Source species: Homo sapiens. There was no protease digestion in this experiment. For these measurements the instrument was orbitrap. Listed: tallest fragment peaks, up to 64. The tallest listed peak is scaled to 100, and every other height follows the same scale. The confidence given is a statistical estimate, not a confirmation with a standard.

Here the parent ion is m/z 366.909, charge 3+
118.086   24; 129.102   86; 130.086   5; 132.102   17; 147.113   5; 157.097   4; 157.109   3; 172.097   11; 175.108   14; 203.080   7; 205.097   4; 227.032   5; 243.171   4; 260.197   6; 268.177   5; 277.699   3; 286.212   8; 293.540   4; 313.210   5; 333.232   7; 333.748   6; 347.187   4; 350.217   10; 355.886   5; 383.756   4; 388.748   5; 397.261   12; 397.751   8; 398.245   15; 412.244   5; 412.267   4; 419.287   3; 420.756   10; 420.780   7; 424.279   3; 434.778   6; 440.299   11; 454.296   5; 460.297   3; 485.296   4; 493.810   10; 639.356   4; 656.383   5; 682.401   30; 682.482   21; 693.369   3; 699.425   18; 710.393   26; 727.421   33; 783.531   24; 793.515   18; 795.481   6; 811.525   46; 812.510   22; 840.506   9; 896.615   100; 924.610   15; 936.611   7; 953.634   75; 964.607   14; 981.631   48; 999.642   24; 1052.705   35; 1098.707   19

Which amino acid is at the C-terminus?
V = valine.

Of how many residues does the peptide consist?
Peptide length = 9 residues.

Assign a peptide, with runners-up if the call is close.
RRKLKELGV
Confidence in the match: near certain, 99%

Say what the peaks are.
896.615 is a7; 953.634 is a8; 981.631 is b8; 811.525 is b6; 118.086 is y1; 783.531 is a6; 682.482 is b5; 1098.707 is prec; 793.515 is b6-H2O; 924.610 is b7; 175.108 is y2; 964.607 is b8-NH3; 397.261 is b6-H2O(2+); 397.751 is b6-NH3(2+); 333.232 is b5-NH3(2+); 313.210 is b2; 454.296 is b7-NH3(2+); 157.097 is y2-H2O; 277.699 is b4(2+); 157.109 is b2(2+); 424.279 is b3-NH3